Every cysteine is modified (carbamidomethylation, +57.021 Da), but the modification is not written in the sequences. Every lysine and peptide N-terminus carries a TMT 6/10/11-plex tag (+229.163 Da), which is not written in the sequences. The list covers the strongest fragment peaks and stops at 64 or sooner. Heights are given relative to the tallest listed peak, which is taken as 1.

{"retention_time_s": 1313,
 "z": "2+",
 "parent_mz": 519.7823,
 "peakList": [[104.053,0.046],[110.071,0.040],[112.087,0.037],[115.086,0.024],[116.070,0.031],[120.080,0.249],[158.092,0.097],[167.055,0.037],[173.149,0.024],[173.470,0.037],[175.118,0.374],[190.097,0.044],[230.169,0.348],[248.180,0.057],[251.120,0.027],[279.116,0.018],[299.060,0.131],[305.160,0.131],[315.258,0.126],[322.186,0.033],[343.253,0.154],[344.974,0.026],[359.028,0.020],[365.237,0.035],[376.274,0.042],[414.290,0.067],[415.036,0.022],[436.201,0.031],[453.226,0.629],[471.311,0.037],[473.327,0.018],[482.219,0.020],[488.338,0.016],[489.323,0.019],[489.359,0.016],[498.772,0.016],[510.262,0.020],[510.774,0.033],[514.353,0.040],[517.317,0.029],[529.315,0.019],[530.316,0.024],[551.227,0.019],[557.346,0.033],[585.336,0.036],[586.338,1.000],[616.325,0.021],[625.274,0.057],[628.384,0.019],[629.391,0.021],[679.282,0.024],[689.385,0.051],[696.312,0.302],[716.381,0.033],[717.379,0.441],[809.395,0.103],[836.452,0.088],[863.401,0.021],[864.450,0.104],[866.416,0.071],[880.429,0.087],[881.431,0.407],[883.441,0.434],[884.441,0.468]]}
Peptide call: IAGDMFR
Estimated probability: 99%
Mass error: -2.9 ppm
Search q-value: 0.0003
Protein: Putative mitochondrial succinate-fumarate transporter protein (CTHT_0021790, G0S3M5)
Position in protein: 265-271
Neutral mass: 1037.550 Da
Order not shown by the fragments: none
Annotated peaks:
175.12  y1 +R
322.19  y2 +F
453.23  y3 +M
625.27  y5 +GD
696.31  y6 +A
343.25  b1 +I
414.29  b2 +A
471.31  b3 +G
586.34  b4 +D
717.38  b5 +M
864.45  b6 +F
158.09  y1-NH3
305.16  y2-NH3
436.20  y3-NH3
551.23  y4-NH3
679.28  y6-NH3
315.26  a1
689.39  a5
836.45  a6
510.77  p-H2O++
251.12  int. MF-CO
279.12  int. MF
104.05  M immonium
112.09  R-NH3 immonium
120.08  F immonium
230.17  whole tag

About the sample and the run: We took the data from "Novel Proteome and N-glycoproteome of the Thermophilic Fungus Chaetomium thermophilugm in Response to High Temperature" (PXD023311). Sample from Thermochaetoides thermophila. Sample details: strain: CGMCC 3.17990; material: mycelium; medium: CCM medium; time: 3 days growth; temperature: 30, 50 and 55 °C mixed in one TMT set; fraction: 13. The peptides come from proteins digested with trypsin. The peptide ions were fragmented by HCD; the mass spectrometer was Q Exactive Plus.